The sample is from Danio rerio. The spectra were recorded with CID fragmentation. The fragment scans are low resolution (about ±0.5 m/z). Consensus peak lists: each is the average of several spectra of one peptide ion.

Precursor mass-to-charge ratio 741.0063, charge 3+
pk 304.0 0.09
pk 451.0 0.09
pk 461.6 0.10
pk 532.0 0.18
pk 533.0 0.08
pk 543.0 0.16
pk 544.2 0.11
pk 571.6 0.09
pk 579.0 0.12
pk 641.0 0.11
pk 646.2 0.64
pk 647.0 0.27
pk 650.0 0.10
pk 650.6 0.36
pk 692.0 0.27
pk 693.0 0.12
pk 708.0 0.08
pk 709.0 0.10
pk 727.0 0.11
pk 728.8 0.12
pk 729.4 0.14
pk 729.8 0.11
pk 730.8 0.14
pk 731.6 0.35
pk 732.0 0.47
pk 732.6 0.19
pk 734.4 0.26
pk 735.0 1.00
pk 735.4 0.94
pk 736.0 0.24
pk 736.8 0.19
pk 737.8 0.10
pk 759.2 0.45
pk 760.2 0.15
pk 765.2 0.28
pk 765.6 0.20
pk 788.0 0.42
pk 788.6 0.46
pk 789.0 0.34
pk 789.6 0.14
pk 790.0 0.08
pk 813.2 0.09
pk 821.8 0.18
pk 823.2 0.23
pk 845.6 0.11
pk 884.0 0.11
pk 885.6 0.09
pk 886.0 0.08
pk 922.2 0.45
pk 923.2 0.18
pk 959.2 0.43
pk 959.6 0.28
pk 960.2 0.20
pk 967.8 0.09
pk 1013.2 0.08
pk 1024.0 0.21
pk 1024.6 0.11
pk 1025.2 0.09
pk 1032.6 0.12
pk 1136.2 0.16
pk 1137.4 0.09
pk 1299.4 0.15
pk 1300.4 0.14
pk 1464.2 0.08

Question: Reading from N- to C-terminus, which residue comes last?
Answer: Arginine, symbol R.

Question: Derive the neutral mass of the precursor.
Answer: 2219.997 Da, the result of (m/z minus 1.00728) times 3.

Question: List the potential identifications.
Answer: ASEYQLNDSAGYYLNDLER (prob. 99%)

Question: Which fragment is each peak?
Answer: 304.0 y2 | 451.0 b4 | 532.0 y4 | 533.0 y4+i | 543.0 y8^2 | 571.6 y9^2 | 579.0 b5 | 646.2 y5 | 650.0 b12^2 | 692.0 b6 | 693.0 b6+i | 708.0 y12^2 | 732.0 b13^2 | 735.0 p-H2O^3 | 759.2 y6 | 760.2 y6+i | 765.2 y13^2 | 788.6 b14^2 | 821.8 y14^2 | 845.6 b15^2 | 885.6 y15^2 | 922.2 y7 | 923.2 y7+i | 959.2 b17^2 | 967.8 y16^2 | 1024.0 b18^2 | 1136.2 b11 | 1299.4 b12

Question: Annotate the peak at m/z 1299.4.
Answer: The annotation at m/z 1299.4 is b12, which stands for the first 12 residues (ASEYQLNDSAGY), charge 1+.

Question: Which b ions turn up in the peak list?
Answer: b4, b5, b6, b11, b12, b13, b14, b15, b17 and b18.